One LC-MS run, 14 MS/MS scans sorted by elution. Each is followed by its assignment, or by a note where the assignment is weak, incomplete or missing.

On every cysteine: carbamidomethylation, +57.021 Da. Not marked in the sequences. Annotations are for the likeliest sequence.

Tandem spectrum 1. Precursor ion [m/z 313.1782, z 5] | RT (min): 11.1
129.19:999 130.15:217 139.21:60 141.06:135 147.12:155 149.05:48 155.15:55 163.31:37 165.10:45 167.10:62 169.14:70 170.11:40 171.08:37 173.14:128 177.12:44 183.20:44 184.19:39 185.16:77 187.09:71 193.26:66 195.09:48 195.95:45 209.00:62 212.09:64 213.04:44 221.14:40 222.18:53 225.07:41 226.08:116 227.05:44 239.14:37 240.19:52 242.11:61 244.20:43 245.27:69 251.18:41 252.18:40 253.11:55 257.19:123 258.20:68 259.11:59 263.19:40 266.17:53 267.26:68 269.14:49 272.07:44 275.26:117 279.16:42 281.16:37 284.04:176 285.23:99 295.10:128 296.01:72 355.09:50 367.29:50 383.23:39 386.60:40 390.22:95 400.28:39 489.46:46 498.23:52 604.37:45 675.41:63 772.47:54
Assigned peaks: 147.12 y1, 275.26 y2, 390.22 y3, 489.46 y4, 604.37 y5, 675.41 y6, 129.19 y1-H2O, 257.19 y2-H2O, 295.10 y8-H2O 3+
Call: MKTTSLKPADVDKK
Confidence in the match: 99%
Competing matches: none in contention

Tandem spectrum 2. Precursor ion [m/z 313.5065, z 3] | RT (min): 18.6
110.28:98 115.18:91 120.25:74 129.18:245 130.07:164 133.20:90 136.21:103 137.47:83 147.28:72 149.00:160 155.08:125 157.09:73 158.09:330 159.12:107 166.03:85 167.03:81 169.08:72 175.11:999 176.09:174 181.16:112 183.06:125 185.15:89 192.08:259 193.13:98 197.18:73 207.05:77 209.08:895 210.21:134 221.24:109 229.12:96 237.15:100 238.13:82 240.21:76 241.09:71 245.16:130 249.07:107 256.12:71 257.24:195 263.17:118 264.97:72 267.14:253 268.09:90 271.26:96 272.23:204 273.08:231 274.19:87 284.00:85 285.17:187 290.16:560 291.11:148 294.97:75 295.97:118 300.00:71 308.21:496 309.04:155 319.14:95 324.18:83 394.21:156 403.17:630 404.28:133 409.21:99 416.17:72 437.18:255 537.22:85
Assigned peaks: 175.11 y1, 290.16 y2, 403.17 y3, 209.08 b2, 308.21 b3, 437.18 b4, 157.09 y1-H2O, 158.09 y1-NH3, 273.08 y2-NH3, 404.28 y3 isotope
Call: AHVEVLDR
Confidence in the match: 99%
Competing matches: none in contention

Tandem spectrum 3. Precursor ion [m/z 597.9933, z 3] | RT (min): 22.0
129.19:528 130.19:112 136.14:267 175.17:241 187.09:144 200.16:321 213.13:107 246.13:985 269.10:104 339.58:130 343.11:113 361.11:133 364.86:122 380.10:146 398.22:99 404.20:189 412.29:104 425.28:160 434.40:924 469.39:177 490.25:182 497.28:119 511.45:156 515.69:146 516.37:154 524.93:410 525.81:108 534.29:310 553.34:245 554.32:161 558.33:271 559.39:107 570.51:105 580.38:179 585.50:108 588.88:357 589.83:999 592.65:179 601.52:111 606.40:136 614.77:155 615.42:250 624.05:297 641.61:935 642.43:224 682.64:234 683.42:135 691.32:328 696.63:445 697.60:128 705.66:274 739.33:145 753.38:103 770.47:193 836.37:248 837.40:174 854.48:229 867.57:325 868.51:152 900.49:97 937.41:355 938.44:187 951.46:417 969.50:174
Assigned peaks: 175.17 y1, 364.86 y6 2+, 900.49 y8, 641.61 y12 2+, 691.32 y13 2+, 200.16 b2, 412.29 b4, 511.45 b5
Call: KAVLVPGNIGDAGHCKR
Confidence in the match: 90%
Competing matches: none in contention

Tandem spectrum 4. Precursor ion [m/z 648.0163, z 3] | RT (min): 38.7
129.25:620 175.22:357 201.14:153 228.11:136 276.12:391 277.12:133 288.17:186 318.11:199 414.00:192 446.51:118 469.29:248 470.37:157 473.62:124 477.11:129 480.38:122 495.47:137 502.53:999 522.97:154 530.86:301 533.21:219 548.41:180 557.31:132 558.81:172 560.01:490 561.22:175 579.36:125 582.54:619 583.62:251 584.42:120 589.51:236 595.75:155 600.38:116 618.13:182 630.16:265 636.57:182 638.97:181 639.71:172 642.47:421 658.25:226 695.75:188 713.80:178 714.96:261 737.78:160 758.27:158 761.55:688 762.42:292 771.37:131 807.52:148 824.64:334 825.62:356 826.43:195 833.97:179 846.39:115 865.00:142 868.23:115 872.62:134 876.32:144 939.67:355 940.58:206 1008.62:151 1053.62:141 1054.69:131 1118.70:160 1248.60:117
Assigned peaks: 175.22 y1, 276.12 y2, 761.55 y6, 502.53 y9 2+, 1118.70 y10, 560.01 y10 2+, 737.78 y13 2+, 469.29 b4, 582.54 b5, 824.64 b7, 939.67 b8, 1053.62 b10, 833.97 b15 2+, 872.62 y7-NH3, 638.97 b12-H2O 2+, 129.25 a1, 642.47 prec-H2O 3+, 583.62 b5 isotope, 762.42 y6 isotope, 940.58 b8 isotope
Call: RQIAILEDGGKIDQETR
Confidence in the match: 99%
Competing matches: none in contention

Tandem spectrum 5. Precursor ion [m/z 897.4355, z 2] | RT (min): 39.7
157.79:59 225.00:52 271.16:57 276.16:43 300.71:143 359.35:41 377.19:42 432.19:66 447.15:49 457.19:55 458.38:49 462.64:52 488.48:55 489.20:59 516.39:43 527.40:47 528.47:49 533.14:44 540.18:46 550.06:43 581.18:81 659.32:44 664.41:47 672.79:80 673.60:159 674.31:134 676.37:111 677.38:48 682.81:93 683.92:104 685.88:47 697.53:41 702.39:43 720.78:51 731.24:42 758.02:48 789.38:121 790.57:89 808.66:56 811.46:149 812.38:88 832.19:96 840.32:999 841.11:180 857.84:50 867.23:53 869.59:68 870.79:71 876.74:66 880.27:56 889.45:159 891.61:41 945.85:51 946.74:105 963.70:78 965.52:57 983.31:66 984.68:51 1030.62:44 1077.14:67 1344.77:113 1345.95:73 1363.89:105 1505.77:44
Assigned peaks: 488.48 y4, 811.46 y7, 840.32 y15 2+, 432.19 b3, 983.31 b9, 697.53 y6-NH3, 1344.77 y13-H2O, 672.79 y13-H2O 2+, 965.52 b9-H2O, 812.38 y7 isotope, 1345.95 y13-H2O isotope
Call: DCRPGPNGEPPEVLTR
Confidence in the match: 90%
Competing matches: none in contention

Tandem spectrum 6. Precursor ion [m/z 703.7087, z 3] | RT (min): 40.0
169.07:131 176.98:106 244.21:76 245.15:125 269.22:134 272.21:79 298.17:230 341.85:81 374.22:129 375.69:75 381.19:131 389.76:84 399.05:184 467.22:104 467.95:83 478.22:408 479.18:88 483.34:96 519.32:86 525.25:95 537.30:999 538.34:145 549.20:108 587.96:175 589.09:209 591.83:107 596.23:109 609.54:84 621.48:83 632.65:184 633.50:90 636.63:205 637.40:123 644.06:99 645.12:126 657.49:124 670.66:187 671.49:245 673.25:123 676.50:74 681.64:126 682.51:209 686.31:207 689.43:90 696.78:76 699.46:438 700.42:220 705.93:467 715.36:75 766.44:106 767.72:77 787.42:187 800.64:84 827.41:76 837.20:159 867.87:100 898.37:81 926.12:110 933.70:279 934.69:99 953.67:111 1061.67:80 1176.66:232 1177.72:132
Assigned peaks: 537.30 y5, 269.22 y5 2+, 636.63 y6, 933.70 y9, 657.49 y13 2+, 705.93 y14 2+, 699.46 b7, 399.05 b8 2+, 1061.67 b11, 1176.66 b12, 589.09 b12 2+, 673.25 b14 2+, 519.32 y5-H2O, 696.78 y14-H2O 2+, 682.51 b7-NH3, 671.49 a7, 538.34 y5 isotope, 700.42 b7 isotope, 934.69 y9 isotope, 1177.72 b12 isotope
Call: RPSSAVTPPPADPAEVPPPAR
Confidence in the match: 90%
Competing matches: none in contention

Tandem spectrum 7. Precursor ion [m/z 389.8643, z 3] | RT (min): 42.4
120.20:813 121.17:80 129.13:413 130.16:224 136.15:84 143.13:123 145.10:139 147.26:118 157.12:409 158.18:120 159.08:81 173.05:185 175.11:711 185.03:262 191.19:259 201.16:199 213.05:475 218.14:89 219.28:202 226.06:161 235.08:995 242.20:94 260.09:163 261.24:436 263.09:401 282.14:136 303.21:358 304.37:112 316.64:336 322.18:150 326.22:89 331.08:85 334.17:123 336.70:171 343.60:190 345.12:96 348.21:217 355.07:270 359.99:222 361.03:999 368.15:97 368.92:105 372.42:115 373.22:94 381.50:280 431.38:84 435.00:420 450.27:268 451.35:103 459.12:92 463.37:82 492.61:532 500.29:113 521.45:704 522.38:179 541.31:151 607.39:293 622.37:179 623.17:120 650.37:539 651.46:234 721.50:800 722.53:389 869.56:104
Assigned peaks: 175.11 y1, 303.21 y2, 450.27 y3, 521.45 y4, 261.24 y4 2+, 650.37 y5, 721.50 y6, 435.00 y7 2+, 492.61 y8 2+, 185.03 b2, 260.09 b5 2+, 282.14 b3-H2O, 157.12 a2 or y1-H2O, 361.03 y9 3+ or y6 2+, 120.20 imm(F), 451.35 y3 isotope, 522.38 y4 isotope, 651.46 y5 isotope, 722.53 y6 isotope
Call: SPDFAEAFKR
Confidence in the match: 99%
Competing matches: none in contention

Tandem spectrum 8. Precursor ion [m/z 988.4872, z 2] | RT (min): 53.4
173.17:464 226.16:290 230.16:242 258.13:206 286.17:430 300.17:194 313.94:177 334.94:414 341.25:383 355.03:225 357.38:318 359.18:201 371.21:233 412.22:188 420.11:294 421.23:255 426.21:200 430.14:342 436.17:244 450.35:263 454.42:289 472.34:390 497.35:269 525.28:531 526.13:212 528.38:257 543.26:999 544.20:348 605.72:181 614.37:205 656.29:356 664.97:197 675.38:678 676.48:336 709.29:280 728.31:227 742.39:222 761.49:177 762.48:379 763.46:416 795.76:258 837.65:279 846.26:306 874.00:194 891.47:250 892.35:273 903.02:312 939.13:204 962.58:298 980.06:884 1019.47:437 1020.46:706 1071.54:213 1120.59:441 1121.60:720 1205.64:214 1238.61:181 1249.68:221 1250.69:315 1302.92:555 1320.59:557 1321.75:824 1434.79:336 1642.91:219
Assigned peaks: 334.94 y3, 450.35 y4, 675.38 y6, 762.48 y7, 891.47 y8, 962.58 y9, 1019.47 y10, 1120.59 y11, 1249.68 y12, 1320.59 y13, 846.26 y17 2+, 173.17 b2, 286.17 b3, 357.38 b4, 472.34 b5, 543.26 b6, 656.29 b7, 454.42 b5-H2O, 525.28 b6-H2O, 709.29 b8-H2O, 258.13 a3, 526.13 b6-H2O isotope, 544.20 b6 isotope, 676.48 y6 isotope
Call: TAIADAIAETGAESPKDMGK
Confidence in the match: 99%
Competing matches: none in contention

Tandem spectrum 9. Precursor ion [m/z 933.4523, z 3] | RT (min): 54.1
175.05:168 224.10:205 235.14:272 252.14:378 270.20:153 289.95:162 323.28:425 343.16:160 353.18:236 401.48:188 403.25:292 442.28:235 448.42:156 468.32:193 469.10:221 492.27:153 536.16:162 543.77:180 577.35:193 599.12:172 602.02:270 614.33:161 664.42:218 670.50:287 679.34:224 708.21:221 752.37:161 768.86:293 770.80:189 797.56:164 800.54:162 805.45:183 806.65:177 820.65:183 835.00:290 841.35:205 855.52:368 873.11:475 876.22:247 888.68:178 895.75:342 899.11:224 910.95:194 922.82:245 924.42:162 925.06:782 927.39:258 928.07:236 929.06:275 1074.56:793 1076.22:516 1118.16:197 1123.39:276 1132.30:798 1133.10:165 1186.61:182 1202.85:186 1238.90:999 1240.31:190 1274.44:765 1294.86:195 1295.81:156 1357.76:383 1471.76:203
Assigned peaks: 175.05 y1, 888.68 y15 2+, 1074.56 y18 2+, 1132.30 y19 2+, 1238.90 y21 2+, 1274.44 y22 2+, 895.75 y23 3+, 252.14 b2, 323.28 b3, 536.16 b5, 1186.61 b10, 841.35 y7-NH3, 224.10 a2
Call: NHANVDWVSYPGLESDRYHALAQR
Confidence in the match: 90%
Competing matches: none in contention

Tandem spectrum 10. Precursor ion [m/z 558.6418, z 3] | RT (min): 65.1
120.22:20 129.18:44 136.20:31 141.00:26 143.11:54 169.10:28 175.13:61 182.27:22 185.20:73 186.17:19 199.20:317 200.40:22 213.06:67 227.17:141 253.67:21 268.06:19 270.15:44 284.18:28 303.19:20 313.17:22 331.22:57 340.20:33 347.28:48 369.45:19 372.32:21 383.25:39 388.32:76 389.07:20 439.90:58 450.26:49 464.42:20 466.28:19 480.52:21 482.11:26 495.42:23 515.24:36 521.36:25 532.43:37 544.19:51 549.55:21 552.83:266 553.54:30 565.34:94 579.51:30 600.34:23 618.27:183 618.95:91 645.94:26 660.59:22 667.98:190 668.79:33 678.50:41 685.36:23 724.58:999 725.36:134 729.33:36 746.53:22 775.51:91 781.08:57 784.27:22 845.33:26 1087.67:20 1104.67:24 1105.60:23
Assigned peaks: 175.13 y1, 331.22 y2, 1104.67 y9, 618.27 y10 2+, 667.98 y11 2+, 724.58 y12 2+, 781.08 y13 2+, 227.17 b2, 340.20 b3, 313.17 y2-H2O, 199.20 a2
Call: LILVMPETMSVERR
Confidence in the match: 99%
Competing matches: none in contention

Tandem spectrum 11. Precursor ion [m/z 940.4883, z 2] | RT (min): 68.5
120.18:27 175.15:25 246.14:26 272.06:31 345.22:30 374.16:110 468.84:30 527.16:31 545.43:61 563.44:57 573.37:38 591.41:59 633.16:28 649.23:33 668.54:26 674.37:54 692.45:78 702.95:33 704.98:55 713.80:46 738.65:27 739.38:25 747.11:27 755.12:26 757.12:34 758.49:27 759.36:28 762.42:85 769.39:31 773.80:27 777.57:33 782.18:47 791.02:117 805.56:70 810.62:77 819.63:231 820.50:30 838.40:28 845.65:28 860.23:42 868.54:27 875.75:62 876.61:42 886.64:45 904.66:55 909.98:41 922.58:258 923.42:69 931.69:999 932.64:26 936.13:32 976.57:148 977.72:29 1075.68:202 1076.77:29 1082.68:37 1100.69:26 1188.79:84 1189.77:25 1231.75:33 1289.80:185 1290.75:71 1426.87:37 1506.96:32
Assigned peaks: 175.15 y1, 246.14 y2, 374.16 y4, 649.23 y6, 762.42 y7, 976.57 y9, 1075.68 y10, 1188.79 y11, 1289.80 y12, 1426.87 y13, 791.02 y15 2+, 819.63 y16 2+, 591.41 b6, 692.45 b7, 805.56 b8, 904.66 b9, 1231.75 b12, 1506.96 b14, 573.37 b6-H2O, 674.37 b7-H2O, 886.64 b9-H2O, 1100.69 b11-H2O, 563.44 a6, 777.57 a8, 931.69 prec-H2O 2+, 1076.77 y10 isotope, 1189.77 y11 isotope, 1290.75 y12 isotope
Call: ELGPGHTIVTILCDGAAR
Confidence in the match: 99%
Competing matches: none in contention

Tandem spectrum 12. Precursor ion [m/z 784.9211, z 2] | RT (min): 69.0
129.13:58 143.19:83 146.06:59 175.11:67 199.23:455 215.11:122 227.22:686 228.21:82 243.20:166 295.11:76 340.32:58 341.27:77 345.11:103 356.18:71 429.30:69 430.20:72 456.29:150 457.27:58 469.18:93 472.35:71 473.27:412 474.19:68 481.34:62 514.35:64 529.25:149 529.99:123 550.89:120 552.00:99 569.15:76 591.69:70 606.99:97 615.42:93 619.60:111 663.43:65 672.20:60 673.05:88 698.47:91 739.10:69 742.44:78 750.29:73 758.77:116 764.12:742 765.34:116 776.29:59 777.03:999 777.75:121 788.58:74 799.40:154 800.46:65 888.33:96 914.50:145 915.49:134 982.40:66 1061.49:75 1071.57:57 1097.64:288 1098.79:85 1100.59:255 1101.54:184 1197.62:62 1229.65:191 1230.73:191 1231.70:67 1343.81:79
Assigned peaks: 456.29 y4, 698.47 y6, 799.40 y7, 914.50 y8, 1100.59 y9, 550.89 y9 2+, 1229.65 y10, 615.42 y10 2+, 227.22 b2, 340.32 b3, 129.13 y1-H2O, 199.23 a2, 742.44 a6, 457.27 y4 isotope, 800.46 y7 isotope, 1101.54 y9 isotope
Call: LLIEWDTLEAHTK
Confidence in the match: 99%
Competing matches: none in contention

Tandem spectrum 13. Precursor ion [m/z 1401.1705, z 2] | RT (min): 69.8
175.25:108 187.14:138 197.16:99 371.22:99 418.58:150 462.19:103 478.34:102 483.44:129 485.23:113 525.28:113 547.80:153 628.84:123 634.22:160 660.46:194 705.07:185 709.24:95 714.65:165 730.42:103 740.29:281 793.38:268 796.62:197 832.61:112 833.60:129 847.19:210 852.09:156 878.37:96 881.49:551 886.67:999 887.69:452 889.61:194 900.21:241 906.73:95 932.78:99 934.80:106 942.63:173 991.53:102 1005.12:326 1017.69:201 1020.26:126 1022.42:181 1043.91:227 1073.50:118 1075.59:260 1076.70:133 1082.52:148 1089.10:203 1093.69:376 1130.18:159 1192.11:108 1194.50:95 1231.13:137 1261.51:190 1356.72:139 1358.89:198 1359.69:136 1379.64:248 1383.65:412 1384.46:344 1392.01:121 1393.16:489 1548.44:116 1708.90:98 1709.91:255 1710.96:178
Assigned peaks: 175.25 y1, 881.49 y8, 1093.69 y10, 886.67 b8, 1708.90 b16, 1075.59 y10-H2O, 887.69 b8 isotope, 1076.70 y10-H2O isotope
Call: AYGLRPIDGPFGDFSDPDGYTSAARR
Confidence in the match: 60%
Competing matches: none in contention

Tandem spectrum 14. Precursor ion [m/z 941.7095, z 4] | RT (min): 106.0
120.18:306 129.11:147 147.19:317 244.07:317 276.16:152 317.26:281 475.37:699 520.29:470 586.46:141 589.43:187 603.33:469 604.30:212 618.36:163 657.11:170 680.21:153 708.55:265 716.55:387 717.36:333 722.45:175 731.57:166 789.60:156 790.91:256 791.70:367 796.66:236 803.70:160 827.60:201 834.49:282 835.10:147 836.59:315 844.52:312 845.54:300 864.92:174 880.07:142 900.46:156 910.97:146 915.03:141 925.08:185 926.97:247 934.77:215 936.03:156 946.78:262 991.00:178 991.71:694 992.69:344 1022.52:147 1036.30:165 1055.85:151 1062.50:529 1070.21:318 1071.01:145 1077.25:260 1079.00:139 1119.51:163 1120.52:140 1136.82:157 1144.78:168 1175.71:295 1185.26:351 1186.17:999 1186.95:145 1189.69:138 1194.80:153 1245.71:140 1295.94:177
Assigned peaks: 147.19 y1, 317.26 y3, 475.37 y5, 603.33 y6, 716.55 y7, 844.52 y8, 991.71 y9, 1062.50 y10, 1175.71 y11, 926.97 y26 3+, 520.29 b4, 910.97 b17 2+, 946.78 b18 2+, 1070.21 b20 2+, 129.11 y1-H2O, 1185.26 b22-H2O 2+, 120.18 imm(F), 604.30 y6 isotope, 992.69 y9 isotope
Call: FENEPGTNPEELIAAAHASCFTMALAFQLQSAGLK
Confidence in the match: 90%
Competing matches: none in contention

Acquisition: Source species: Methylorubrum extorquens PA1. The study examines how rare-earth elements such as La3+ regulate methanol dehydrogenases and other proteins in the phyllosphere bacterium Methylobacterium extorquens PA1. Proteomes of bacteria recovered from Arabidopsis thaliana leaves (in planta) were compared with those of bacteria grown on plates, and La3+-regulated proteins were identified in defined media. Sample details: strain: PA1; material: bacterial cells. The protease here was trypsin. The measurements used Orbitrap Fusion as the mass spectrometer and HCD for fragmentation. Fragment m/z values are accurate only to about 0.5.